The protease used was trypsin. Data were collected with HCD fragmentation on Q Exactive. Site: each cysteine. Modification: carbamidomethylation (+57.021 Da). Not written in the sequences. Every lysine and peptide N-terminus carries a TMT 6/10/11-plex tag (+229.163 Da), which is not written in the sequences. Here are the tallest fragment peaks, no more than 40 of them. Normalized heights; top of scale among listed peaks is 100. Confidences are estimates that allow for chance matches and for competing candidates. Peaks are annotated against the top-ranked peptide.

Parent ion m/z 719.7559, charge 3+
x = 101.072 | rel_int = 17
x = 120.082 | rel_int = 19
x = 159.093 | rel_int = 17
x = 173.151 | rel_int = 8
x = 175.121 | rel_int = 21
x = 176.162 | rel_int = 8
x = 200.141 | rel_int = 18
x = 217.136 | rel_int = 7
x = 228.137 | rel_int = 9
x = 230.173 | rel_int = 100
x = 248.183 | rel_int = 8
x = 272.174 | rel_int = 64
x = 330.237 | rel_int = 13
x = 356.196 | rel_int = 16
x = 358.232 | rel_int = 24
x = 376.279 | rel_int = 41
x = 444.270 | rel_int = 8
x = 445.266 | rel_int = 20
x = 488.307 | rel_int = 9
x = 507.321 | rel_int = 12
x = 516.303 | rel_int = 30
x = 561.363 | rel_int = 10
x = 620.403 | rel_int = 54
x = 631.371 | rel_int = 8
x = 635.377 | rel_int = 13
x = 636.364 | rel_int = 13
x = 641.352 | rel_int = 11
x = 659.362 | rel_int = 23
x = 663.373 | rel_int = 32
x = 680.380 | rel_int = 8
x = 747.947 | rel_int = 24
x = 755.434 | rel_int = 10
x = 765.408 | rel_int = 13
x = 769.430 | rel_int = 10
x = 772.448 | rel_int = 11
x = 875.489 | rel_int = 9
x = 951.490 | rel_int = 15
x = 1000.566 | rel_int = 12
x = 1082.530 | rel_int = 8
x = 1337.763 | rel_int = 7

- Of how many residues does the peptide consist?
  The peptide is 13 residues long.

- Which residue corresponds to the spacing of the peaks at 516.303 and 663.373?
  The residue mass of phenylalanine (F) is 147.068, which matches the gap of 147.070.

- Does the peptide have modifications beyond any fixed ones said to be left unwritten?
  Negative.

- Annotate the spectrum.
  230.173: intact tag
620.403: y3
376.279: y1
663.373: b4
516.303: b3
747.947: y9++
358.232: b1
445.266: b2
120.082: imm F
101.072: imm Q
635.377: a4
330.237: a1
769.430: b10++
561.363: y6++
488.307: a3
875.489: int PFESGK
631.371: int ESGK

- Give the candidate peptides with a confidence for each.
  1) QSAFPFESGKPFK | confident, 99%